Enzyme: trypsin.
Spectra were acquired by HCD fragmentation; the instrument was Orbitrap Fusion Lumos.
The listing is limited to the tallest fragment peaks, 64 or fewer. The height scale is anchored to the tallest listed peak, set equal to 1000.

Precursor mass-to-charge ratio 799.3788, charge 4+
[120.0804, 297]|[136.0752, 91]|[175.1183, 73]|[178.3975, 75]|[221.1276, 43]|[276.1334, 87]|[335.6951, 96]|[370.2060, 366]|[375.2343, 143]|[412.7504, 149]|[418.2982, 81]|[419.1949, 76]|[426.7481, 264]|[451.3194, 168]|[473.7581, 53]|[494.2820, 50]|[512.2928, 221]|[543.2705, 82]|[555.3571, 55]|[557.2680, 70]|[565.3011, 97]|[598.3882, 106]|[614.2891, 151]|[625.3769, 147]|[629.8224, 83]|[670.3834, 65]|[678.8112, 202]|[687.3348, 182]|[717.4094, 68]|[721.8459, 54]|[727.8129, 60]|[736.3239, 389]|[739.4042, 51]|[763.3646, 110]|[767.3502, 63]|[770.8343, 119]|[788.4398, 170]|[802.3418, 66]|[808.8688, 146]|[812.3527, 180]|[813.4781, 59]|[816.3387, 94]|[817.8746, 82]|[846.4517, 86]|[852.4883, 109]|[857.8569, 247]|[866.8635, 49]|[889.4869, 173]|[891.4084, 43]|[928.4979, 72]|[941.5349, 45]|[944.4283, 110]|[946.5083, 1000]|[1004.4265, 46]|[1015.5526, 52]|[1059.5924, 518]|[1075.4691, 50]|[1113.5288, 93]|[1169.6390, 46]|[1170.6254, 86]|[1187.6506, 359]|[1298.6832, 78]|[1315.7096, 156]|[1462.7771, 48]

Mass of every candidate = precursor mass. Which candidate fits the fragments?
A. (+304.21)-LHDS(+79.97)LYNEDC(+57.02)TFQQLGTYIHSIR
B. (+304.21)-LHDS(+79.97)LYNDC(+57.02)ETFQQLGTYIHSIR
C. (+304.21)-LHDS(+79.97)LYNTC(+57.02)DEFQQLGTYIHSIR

A, namely (+304.21)-LHDS(+79.97)LYNEDC(+57.02)TFQQLGTYIHSIR.

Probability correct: 0.99
Fragment assignments: 946.51: y8; 1059.59: y9; 736.32: b9²⁺; 370.21: b4-H3PO4²⁺; 1187.65: y10; 120.08: immonium F; 426.75: b5-H3PO4²⁺; 857.86: b11-H2O²⁺; 512.29: y4; 678.81: b8²⁺; 687.33: b9-H3PO4²⁺; 889.49: y7; 788.44: y6; 1315.71: y11; 614.29: b7²⁺; 625.38: y5; 375.23: y3; 852.49: b5-H3PO4; 565.30: b7-H3PO4²⁺; 335.70: b3²⁺; 816.34: b10²⁺; 1113.53: b6; 136.08: immonium Y; 276.13: FQ internal; 1170.63: y10-NH3; 629.82: b8-H3PO4²⁺; 817.87: b11-H3PO4²⁺; 418.30: b1; 1298.68: y11-NH3; 419.19: b4²⁺; 175.12: y1; 928.50: y8-H2O; 557.27: b6²⁺; 670.38: b3; 767.35: b10-H3PO4²⁺; 727.81: b9-NH3²⁺; 555.36: b2; 473.76: y8²⁺; 1015.55: b6-H3PO4; 739.40: b4-H3PO4; 494.28: y4-H2O; 866.86: b11²⁺; 1462.78: y12; 1169.64: y10-H2O; 1004.43: b13²⁺; 891.41: b12-H3PO4²⁺